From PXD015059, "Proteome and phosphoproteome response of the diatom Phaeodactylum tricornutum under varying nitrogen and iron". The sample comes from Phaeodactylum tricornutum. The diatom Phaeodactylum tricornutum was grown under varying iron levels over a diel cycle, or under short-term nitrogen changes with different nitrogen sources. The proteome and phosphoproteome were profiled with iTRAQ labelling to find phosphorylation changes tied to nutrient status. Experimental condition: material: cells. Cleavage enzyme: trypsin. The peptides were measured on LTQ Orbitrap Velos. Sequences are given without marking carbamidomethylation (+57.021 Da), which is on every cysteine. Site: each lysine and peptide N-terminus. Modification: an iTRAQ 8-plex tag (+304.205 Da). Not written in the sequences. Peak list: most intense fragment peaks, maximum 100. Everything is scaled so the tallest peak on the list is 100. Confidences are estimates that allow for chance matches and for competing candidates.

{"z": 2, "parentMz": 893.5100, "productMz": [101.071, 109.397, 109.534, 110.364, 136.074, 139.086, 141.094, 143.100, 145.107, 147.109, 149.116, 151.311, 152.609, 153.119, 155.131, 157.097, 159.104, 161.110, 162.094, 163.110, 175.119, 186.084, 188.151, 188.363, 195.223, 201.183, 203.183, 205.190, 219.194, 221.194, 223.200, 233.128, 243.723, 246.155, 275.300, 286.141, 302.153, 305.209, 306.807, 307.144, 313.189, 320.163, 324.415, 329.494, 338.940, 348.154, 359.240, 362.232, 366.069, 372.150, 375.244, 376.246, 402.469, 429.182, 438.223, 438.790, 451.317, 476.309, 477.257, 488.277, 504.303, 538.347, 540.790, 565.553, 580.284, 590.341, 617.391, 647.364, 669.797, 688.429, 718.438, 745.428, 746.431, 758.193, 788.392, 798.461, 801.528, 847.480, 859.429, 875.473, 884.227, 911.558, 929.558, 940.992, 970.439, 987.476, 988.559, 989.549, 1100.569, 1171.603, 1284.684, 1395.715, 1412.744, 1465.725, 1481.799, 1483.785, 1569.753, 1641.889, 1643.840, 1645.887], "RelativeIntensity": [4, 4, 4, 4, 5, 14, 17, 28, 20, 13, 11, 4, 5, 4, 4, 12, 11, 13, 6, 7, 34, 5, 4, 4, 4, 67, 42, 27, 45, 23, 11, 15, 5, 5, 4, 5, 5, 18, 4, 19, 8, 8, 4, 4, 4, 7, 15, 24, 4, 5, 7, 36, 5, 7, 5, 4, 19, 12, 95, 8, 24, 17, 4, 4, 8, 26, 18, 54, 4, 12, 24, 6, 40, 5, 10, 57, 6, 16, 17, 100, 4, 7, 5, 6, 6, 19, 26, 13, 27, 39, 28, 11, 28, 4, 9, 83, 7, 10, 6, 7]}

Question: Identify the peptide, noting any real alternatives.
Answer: GDLGVEIPYSK
Posterior probability: 0.99

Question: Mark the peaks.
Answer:
immonium Y 136.074
whole tag 305.209
int(PYS) 348.154
b1 362.232
y1 451.317
b2 477.257
y2 538.347
b3 590.341
b4 647.364
a5 718.438
b5 746.431
y4 798.461
a6 847.480
b6 875.473
b7 988.559

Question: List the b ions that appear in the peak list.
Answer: b1, b2, b3, b4, b5, b6 and b7.

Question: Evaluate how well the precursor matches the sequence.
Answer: Taking 893.5140 as the calculated m/z, the error equals -4.4 ppm.

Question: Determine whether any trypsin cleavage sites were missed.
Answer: None were missed.